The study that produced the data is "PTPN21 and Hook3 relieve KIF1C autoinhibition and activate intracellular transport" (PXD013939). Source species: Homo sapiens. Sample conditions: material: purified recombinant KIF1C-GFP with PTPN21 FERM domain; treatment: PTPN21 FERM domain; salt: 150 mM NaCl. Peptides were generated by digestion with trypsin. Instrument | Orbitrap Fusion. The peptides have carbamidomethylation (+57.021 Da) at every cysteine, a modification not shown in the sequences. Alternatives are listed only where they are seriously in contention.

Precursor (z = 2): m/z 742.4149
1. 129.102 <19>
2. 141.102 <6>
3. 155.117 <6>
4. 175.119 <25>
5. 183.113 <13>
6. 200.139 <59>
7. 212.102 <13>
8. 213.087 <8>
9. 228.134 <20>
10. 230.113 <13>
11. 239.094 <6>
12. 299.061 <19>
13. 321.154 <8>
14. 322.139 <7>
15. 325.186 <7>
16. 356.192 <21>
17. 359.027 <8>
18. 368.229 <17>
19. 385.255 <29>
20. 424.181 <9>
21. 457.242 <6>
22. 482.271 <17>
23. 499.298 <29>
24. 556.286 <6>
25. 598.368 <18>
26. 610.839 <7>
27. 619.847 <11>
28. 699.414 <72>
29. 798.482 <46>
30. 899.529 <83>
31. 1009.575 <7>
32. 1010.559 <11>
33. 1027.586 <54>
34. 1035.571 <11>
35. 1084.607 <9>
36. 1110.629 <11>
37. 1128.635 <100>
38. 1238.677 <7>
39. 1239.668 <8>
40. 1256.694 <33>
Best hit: NLQTQTVTVNPIR
Confidence: 99%
Modified residues: none
Molecular formula: C63H110N20O21
Theoretical neutral mass: 1482.8154 Da
Error: -0.1 ppm
Share of listed intensity explained: 83%
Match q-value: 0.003
Protein's organism: Homo sapiens
Residues the ladder does not order: N1-L2, P11-I12
Marked peaks: y_1 (175.119), a_2 (200.139), int(NP) (212.102), b_2 (228.134), int(QT) (230.113), int(NPI) (325.186), b_3 (356.192), y_3-NH3 (368.229), y_3 (385.255), b_4 (457.242), y_4-NH3 (482.271), y_4 (499.298), y_5 (598.368), y_11-H2O^2+ (619.847), y_6 (699.414), y_7 (798.482), y_8 (899.529), y_9-H2O (1009.575), y_9-NH3 (1010.559), y_9 (1027.586), y_10-H2O (1110.629), y_10 (1128.635), y_11-H2O (1238.677), y_11-NH3 (1239.668), y_11 (1256.694)